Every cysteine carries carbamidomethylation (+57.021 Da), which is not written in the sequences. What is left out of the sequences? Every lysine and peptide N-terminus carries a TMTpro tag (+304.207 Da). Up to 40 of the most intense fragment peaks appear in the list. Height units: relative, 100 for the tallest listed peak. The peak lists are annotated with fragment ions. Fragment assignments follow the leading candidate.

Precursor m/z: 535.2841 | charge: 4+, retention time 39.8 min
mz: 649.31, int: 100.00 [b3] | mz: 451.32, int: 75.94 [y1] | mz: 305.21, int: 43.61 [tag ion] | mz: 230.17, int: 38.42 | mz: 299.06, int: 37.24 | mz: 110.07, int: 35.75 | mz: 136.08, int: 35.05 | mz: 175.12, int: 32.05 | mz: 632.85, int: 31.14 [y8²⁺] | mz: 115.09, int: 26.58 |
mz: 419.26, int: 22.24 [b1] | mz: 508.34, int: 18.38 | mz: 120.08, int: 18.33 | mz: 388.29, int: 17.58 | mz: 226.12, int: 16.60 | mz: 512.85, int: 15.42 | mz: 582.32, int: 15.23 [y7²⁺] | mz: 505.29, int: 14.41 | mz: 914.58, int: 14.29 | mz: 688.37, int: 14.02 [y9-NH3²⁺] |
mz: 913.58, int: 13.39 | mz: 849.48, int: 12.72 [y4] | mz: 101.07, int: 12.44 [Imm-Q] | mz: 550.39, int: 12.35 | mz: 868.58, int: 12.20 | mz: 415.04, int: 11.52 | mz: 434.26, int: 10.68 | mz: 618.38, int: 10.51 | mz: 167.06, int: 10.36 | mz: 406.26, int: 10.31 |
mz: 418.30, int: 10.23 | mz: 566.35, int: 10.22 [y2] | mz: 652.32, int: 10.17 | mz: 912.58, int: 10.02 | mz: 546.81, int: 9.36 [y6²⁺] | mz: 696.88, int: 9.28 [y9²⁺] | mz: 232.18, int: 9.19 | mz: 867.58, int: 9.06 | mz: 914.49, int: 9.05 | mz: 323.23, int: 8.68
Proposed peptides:
* NDDPQTASRPWDK (near certain, 99%)
Theoretical neutral mass: 2137.1049 Da | Precursor error: +1.1 ppm | Observed mass: 2137.107 Da

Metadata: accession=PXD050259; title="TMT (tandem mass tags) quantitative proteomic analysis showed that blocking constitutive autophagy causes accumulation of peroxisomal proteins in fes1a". Species of origin: Arabidopsis thaliana. Conditions of this sample: material: seedlings; medium: MS solid medium. Digestion of the proteins employed trypsin. Instrument: Q Exactive HF, HCD.